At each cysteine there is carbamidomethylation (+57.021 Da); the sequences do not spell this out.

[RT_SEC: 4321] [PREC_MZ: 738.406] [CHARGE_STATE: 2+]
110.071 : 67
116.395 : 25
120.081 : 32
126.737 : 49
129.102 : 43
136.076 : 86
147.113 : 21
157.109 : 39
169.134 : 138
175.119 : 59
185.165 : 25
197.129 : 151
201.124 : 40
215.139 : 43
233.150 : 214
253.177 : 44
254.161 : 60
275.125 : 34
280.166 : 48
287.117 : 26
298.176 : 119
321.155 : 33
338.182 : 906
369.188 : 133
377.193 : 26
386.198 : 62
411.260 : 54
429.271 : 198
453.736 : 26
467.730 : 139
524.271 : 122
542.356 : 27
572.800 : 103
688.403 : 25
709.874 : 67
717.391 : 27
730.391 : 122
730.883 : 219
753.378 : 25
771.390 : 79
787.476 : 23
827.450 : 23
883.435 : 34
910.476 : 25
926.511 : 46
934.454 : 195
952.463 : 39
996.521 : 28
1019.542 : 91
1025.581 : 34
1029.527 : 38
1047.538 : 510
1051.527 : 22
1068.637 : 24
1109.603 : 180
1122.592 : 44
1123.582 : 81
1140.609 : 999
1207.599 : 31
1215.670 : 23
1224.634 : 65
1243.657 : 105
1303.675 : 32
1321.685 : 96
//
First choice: HHGPQTLYLPVTL (confident)
Modifications: none | Monoisotopic mass: 1474.7932 Da | Intensity explained: 37% | Cleavages seen: 6 of 12 | Protein match: Neutral alpha-glucosidase AB (Ganab, Q8BHN3) | Residues: 785-797 | Stretches of unproven order: G3-L7, T12-L13
Annotation: 110.07 (immonium H), 136.08 (immonium Y), 215.14 (y2-H2O), 233.15 (y2), 275.13 (b2), 280.17 (int PVT-H2O), 298.18 (int PVT), 377.19 (b7-H2O++), 386.20 (b7++), 411.26 (y4-H2O), 429.27 (y4), 467.73 (b8++), 524.27 (b9++), 542.36 (y5), 572.80 (b10++), 753.38 (b7-H2O), 771.39 (b7), 934.45 (b8), 1019.54 (a9), 1029.53 (b9-H2O), 1047.54 (b9), 1215.67 (a11), 1243.66 (b11)

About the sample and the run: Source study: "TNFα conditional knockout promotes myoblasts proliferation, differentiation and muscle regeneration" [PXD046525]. Source organism: Mus musculus. Sample details: material: primary myoblasts; genotype: floxed control (Tnf flox); time: 2 days differentiation; extract: cytoplasmic protein fraction. For digestion, trypsin was used. The spectra come from Orbitrap Exploris 480, and fragmentation was by HCD.